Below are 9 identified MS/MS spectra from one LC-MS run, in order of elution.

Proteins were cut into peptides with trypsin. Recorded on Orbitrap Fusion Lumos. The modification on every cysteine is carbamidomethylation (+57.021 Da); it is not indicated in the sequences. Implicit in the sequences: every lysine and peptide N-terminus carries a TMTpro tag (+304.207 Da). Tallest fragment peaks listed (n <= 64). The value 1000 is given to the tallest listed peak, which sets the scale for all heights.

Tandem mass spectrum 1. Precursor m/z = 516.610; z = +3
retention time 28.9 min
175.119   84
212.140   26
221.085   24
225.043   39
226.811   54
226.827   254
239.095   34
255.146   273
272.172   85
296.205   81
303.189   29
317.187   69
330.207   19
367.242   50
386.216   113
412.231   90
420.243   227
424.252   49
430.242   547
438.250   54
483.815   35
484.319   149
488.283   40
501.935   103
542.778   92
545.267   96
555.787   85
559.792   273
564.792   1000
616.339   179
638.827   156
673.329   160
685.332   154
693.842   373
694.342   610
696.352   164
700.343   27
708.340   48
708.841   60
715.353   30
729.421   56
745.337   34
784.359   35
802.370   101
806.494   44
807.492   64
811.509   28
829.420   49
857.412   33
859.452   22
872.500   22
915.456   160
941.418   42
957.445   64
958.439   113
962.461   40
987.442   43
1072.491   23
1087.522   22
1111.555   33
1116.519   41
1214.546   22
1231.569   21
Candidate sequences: {"DGRIEQDGTPR": "confident, 99%"}
Mods: only the fixed ones
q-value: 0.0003
Measured neutral mass: 1546.808 Da
Assigned peaks: 175.119 [y1]; 272.172 [y2]; 430.242 [y4]; 545.267 [y5]; 673.329 [y6]; 802.370 [y7]; 915.456 [y8]; 564.792 [y10++]; 420.243 [b1]; 317.187 [b3++]; 438.250 [b5++]; 559.792 [b7++]; 638.827 [b9++]; 255.146 [y2-NH3]; 412.231 [y4-H2O]; 784.359 [y7-H2O]; 1111.555 [y10-NH3]; 555.787 [y10-H2O++]; 616.339 [b3-NH3]; 729.421 [b4-NH3]

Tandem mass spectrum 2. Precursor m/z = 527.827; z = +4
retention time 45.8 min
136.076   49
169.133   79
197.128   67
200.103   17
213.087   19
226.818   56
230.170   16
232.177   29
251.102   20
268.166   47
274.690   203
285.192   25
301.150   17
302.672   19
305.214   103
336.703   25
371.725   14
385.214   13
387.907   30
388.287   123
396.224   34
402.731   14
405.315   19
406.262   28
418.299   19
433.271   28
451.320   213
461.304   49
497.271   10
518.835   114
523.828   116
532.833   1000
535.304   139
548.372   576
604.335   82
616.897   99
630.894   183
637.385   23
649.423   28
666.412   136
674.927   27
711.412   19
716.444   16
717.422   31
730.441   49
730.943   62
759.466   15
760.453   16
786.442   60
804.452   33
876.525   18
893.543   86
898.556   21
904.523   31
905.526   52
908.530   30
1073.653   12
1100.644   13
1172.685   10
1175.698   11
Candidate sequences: {"TEPKPVAQTPK": "confident, 99%"}
Mods: only the fixed ones
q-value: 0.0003
Measured neutral mass: 2107.279 Da
Assigned peaks: 451.320 [y1]; 548.372 [y2]; 274.690 [y2++]; 649.423 [y3]; 406.262 [b1]; 535.304 [b2]; 532.833 [b4++]; 630.894 [b6++]; 666.412 [b7++]; 730.441 [b8++]; 759.466 [y4-H2O]; 760.453 [y4-NH3]; 523.828 [b4-H2O++]; 169.133 [PV-CO internal]; 197.128 [PV internal]; 200.103 [AQ internal]; 268.166 [PVA internal]; 301.150 [AQT internal]; 396.224 [PVAQ internal]; 497.271 [PVAQT internal]; 305.214 [cleaved tag]; 730.943 [b8++ isotope]

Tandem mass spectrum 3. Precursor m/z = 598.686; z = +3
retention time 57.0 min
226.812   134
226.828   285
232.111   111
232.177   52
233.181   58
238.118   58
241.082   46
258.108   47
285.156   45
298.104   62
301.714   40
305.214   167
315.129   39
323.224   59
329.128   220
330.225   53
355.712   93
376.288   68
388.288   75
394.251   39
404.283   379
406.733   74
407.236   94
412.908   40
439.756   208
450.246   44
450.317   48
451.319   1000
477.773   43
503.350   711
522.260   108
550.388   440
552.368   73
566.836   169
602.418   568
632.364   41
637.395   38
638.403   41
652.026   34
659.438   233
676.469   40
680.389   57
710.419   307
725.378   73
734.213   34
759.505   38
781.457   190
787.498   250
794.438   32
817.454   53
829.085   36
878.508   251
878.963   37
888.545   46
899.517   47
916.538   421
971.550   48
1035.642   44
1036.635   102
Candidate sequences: {"VVVGQEPACVK": "confident, 99%"}
Mods: only the fixed ones
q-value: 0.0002
Measured neutral mass: 1793.036 Da
Assigned peaks: 451.319 [y1]; 550.388 [y2]; 710.419 [y3]; 355.712 [y3++]; 781.457 [y4]; 878.508 [y5]; 439.756 [y5++]; 404.283 [b1]; 503.350 [b2]; 602.418 [b3]; 659.438 [b4]; 787.498 [b5]; 916.538 [b6]; 899.517 [b6-NH3]; 376.288 [a1]; 759.505 [a5]; 888.545 [a6]; 258.108 [QE internal]; 285.156 [VGQ internal]; 315.129 [GQE internal]; 329.128 [PAC internal]; 305.214 [cleaved tag]

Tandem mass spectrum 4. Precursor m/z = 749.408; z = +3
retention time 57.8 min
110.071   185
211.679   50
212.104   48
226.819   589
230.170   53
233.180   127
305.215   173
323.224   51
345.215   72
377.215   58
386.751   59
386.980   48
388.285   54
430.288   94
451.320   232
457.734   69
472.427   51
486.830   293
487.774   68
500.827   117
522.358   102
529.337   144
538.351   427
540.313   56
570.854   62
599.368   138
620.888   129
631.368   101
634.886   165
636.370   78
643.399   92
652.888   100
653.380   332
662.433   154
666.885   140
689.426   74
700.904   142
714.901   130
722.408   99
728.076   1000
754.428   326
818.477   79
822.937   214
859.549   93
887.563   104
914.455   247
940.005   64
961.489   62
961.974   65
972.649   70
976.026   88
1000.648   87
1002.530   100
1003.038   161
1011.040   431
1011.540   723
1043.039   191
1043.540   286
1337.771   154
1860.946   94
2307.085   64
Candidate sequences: {"LRDVVIGM[Oxidation]GACTDSK": "confident, 99%"}
Mods: oxidation on M8
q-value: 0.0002
Measured neutral mass: 2245.202 Da
Assigned peaks: 451.320 [y1]; 538.351 [y2]; 653.380 [y3]; 754.428 [y4]; 914.455 [y5]; 457.734 [y5++]; 689.426 [b3]; 345.215 [b3++]; 887.563 [b5]; 1000.648 [b6]; 500.827 [b6++]; 529.337 [b7++]; 631.368 [b9++]; 666.885 [b10++]; 972.649 [a6]; 728.076 [precursor-CH4SO+++]; 305.215 [cleaved tag]

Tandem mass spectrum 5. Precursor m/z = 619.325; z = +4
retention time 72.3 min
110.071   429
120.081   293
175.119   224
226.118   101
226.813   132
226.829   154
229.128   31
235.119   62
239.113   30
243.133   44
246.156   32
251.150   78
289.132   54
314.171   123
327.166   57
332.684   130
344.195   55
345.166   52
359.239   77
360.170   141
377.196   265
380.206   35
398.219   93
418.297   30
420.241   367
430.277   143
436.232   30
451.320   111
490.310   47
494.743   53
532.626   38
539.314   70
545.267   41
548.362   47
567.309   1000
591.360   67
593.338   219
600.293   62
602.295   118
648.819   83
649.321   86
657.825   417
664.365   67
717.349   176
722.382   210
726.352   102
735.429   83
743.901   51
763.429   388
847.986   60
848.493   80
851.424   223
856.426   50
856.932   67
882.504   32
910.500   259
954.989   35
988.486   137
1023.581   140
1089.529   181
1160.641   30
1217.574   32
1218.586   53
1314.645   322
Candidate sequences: {"DFPVFLHPQTHEEYALAR": "confident, 99%"}
Mods: only the fixed ones
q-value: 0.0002
Measured neutral mass: 2473.271 Da
Assigned peaks: 175.119 [y1]; 246.156 [y2]; 359.239 [y3]; 430.277 [y4]; 593.338 [y5]; 722.382 [y6]; 851.424 [y7]; 988.486 [y8]; 494.743 [y8++]; 1089.529 [y9]; 545.267 [y9++]; 1314.645 [y11]; 657.825 [y11++]; 726.352 [y12++]; 856.426 [y14++]; 420.241 [b1]; 567.309 [b2]; 664.365 [b3]; 763.429 [b4]; 910.500 [b5]; 1023.581 [b6]; 1160.641 [b7]; 743.901 [b10++]; 229.128 [y2-NH3]; 600.293 [y10-H2O++]; 648.819 [y11-H2O++]; 717.349 [y12-H2O++]; 539.314 [a2]; 735.429 [a4]; 882.504 [a5]; 226.118 [PQ internal]; 235.119 [HP internal]; 239.113 [TH internal]; 251.150 [LH internal]; 327.166 [PQT internal]; 344.195 [FPV internal]; 398.219 [FLH internal]; 110.071 [immonium H]; 120.081 [immonium F]; 649.321 [y11-H2O++ isotope]; 856.932 [y14++ isotope]

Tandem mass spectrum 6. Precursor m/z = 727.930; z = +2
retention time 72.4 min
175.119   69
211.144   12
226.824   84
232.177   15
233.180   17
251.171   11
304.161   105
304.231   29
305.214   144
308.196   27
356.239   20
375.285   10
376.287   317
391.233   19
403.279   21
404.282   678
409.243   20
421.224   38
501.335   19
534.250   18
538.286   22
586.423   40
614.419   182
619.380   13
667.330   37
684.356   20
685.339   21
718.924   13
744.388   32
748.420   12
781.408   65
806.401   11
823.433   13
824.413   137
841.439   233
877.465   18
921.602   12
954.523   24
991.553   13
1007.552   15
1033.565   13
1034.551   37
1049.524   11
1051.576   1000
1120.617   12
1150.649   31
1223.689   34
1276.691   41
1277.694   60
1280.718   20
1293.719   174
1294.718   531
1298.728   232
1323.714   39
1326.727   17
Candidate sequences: {"VPLPPLTEER": "confident, 99%"}
Mods: only the fixed ones
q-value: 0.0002
Measured neutral mass: 1453.845 Da
Assigned peaks: 175.119 [y1]; 304.161 [y2]; 534.250 [y4]; 744.388 [y6]; 841.439 [y7]; 421.224 [y7++]; 954.523 [y8]; 1051.576 [y9]; 404.282 [b1]; 501.335 [b2]; 614.419 [b3]; 921.602 [b6]; 823.433 [y7-H2O]; 824.413 [y7-NH3]; 1033.565 [y9-H2O]; 1034.551 [y9-NH3]; 376.287 [a1]; 586.423 [a3]; 718.924 [precursor-H2O++]; 211.144 [PL internal]; 308.196 [PLP internal]; 409.243 [PPLT internal]; 538.286 [PPLTE internal]; 619.380 [PLPPLT internal]; 667.330 [PPLTEE internal]; 305.214 [cleaved tag]

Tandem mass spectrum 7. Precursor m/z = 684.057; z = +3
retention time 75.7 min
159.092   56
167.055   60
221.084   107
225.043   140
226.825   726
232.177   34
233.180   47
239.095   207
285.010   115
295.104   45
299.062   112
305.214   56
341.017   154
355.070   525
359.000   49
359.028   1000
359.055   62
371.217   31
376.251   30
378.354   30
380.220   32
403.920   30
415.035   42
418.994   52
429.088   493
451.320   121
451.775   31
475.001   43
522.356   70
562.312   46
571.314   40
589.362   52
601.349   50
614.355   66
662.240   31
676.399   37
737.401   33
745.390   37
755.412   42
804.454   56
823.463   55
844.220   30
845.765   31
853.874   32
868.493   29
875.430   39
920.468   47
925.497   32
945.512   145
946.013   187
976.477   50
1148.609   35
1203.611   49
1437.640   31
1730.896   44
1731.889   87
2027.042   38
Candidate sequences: {"AADALRLPDWDAK": "probable, 90%"}
Mods: only the fixed ones
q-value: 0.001
Measured neutral mass: 2049.149 Da
Assigned peaks: 451.320 [y1]; 522.356 [y2]; 823.463 [y4]; 376.251 [b1]; 562.312 [b3]; 451.775 [b6++]; 614.355 [b9++]; 159.092 [immonium W]; 305.214 [cleaved tag]

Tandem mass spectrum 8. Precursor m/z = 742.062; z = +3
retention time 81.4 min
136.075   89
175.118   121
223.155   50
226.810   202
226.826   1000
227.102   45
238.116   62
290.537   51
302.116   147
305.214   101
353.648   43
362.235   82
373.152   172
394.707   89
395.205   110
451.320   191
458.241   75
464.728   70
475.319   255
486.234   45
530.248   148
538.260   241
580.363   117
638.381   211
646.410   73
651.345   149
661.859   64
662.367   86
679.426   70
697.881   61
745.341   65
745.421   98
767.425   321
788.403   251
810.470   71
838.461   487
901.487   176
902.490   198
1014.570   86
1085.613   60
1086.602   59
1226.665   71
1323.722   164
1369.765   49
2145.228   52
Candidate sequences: {"GIYEAPGM[Oxidation]ALLHIAYER": "confident, 99%"}
Mods: oxidation on M8
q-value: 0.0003
Measured neutral mass: 2223.164 Da
Assigned peaks: 175.118 [y1]; 538.260 [y4]; 651.345 [y5]; 788.403 [y6]; 394.707 [y6++]; 901.487 [y7]; 1014.570 [y8]; 1085.613 [y9]; 362.235 [b1]; 475.319 [b2]; 638.381 [b3]; 767.425 [b4]; 838.461 [b5]; 810.470 [a5]; 302.116 [PGM[Oxidation] internal]; 373.152 [APGM[Oxidation] internal]; 486.234 [PGM[Oxidation]AL internal]; 136.075 [immonium Y]; 305.214 [cleaved tag]; 902.490 [y7 isotope]

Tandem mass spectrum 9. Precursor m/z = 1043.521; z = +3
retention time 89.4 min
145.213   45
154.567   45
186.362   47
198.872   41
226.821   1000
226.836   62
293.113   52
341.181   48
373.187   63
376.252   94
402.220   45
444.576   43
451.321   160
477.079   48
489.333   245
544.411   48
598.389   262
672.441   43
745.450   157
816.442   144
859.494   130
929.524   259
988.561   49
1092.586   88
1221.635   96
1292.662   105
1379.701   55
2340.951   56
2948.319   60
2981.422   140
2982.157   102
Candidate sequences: {"AIPDDLYEASAM[Oxidation]DGAGPFQNFFK": "confident, 99%"}
Mods: oxidation on M12
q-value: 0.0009
Measured neutral mass: 3127.541 Da
Assigned peaks: 451.321 [y1]; 598.389 [y2]; 745.450 [y3]; 859.494 [y4]; 376.252 [b1]; 489.333 [b2]; 816.442 [b5]; 929.524 [b6]; 1092.586 [b7]; 1221.635 [b8]; 1292.662 [b9]; 1379.701 [b10]; 293.113 [YE internal]; 373.187 [PFQ internal]